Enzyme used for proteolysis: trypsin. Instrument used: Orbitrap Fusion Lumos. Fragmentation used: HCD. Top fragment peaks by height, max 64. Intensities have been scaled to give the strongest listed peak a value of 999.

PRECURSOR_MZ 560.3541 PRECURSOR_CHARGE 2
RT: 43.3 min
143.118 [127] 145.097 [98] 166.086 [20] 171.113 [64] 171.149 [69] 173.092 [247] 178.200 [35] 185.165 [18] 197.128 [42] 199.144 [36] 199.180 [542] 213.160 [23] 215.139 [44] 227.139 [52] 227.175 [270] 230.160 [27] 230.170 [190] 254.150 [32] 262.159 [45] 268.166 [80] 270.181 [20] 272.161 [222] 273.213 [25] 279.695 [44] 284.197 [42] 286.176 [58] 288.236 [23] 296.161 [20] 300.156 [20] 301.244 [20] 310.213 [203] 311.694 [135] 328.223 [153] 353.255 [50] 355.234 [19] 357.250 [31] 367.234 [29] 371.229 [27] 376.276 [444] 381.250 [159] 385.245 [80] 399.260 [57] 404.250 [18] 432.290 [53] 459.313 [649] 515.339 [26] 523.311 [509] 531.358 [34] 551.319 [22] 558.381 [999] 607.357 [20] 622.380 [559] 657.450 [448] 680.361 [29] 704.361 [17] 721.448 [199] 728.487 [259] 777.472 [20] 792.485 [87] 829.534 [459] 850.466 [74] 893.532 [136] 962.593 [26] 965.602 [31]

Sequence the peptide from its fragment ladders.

The precursor at m/z 560.3541, charge 2+, has a neutral mass of 1118.694 Da.

The y series goes from the C-terminus, and its starting value is water plus a proton (19.018):
y1 376.276: +357.258 = K(+229.16)
y2 523.311: +147.035 = M(+15.99)
y3 622.380: +99.069 = V
y4 721.448: +99.068 = V
y5 792.485: +71.037 = A
y6 893.532: +101.047 = T
Step from the last y ion to MH+: 226.17 = a gap consistent with L/I + L/I

b ions, from the N-terminus, starting at a proton (1.007):
b2 227.175: +226.168 = a gap consistent with L/I + L/I
b3 328.223: +101.048 = T
b4 399.260: +71.037 = A

Together the steps give [226.168 Da]TAVVM(+15.99)K(+229.16), with each open stretch written as its mass.

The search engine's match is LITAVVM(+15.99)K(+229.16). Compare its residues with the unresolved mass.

LI weighs 226.168, for the gap of 226.168.
The peptide's calculated mass is 1118.694 Da.

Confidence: 99%
Identified fragments: y3-CH4SO at 558.381, y2-CH4SO at 459.313, y3 at 622.380, a2 at 199.180, y2 at 523.311, y6-CH4SO at 829.534, y4-CH4SO at 657.450, y1 at 376.276, b2 at 227.175, y5-CH4SO at 728.487, int. TAV at 272.161, b3-H2O at 310.213, y4 at 721.448, cleaved tag at 230.170, b4-H2O at 381.250, b3 at 328.223, y6 at 893.532, y5 at 792.485, int. ITA-H2O at 268.166, int. ITAV at 385.245, int. ITA at 286.176, b4 at 399.260, int. TAV-H2O at 254.150, int. TAVV at 371.229, int. AVV at 270.181